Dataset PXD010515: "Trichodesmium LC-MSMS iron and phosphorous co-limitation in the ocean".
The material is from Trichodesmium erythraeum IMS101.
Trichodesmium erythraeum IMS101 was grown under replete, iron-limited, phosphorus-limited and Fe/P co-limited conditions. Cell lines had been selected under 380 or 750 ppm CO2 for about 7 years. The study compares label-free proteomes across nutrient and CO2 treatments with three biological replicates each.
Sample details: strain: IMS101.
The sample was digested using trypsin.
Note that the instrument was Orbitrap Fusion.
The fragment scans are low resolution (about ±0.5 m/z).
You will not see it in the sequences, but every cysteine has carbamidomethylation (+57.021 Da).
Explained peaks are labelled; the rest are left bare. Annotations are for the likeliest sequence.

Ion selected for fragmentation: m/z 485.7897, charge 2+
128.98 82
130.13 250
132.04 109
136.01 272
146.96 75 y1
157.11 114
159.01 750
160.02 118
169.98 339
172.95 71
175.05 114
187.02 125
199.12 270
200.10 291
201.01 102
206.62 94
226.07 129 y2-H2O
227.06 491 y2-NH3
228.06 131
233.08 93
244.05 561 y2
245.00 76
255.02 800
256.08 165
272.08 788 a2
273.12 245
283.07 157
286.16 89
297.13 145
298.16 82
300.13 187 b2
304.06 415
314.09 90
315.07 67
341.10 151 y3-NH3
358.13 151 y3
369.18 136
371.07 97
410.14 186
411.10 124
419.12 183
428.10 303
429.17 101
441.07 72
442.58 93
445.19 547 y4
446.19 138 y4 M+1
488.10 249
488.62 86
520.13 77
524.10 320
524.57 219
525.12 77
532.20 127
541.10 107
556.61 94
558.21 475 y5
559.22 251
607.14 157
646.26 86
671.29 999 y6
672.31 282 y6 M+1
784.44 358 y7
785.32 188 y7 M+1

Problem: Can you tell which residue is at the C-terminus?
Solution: Lysine, K.

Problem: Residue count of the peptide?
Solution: Peptide length = 8 residues.

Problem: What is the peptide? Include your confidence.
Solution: WLLISNPK (confidence 99%)

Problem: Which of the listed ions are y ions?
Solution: y1, y2, y3, y4, y5, y6 and y7.